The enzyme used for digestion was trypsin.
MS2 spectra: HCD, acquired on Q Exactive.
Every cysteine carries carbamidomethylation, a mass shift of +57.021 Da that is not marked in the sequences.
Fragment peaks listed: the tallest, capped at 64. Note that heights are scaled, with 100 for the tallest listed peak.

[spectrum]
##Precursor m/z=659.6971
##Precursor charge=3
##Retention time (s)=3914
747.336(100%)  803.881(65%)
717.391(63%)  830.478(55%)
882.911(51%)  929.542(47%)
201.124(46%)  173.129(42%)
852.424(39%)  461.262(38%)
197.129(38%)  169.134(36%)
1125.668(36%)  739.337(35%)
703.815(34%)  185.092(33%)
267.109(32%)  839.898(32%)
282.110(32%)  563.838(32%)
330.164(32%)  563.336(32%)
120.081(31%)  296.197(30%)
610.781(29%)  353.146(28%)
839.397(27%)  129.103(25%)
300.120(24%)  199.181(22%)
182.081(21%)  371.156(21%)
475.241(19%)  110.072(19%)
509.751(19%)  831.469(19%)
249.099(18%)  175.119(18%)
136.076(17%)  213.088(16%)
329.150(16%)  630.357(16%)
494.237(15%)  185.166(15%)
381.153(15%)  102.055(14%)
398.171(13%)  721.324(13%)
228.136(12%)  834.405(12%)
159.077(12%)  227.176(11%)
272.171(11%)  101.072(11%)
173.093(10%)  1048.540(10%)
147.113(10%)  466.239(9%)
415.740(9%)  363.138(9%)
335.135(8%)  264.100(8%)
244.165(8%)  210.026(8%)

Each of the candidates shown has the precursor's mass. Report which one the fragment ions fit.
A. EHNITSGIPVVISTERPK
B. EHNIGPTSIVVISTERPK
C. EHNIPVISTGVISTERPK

A fits best.

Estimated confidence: very high, 99%
Assigned peaks: [(147.113, "y1"), (244.165, "y2"), (630.357, "y5"), (717.391, "y6"), (830.478, "y7"), (415.740, "y7 2+"), (929.542, "y8"), (1125.668, "y10"), (563.336, "y10 2+"), (267.109, "b2"), (381.153, "b3"), (494.237, "b4"), (739.337, "b7"), (852.424, "b8"), (475.241, "b9 2+"), (1048.540, "b10"), (129.103, "y1-H2O"), (249.099, "b2-H2O"), (363.138, "b3-H2O"), (721.324, "b7-H2O"), (834.405, "b8-H2O"), (466.239, "b9-H2O 2+"), (102.055, "a1"), (296.197, "internal PVV"), (110.072, "immonium H"), (563.838, "y10 2+ 13C")]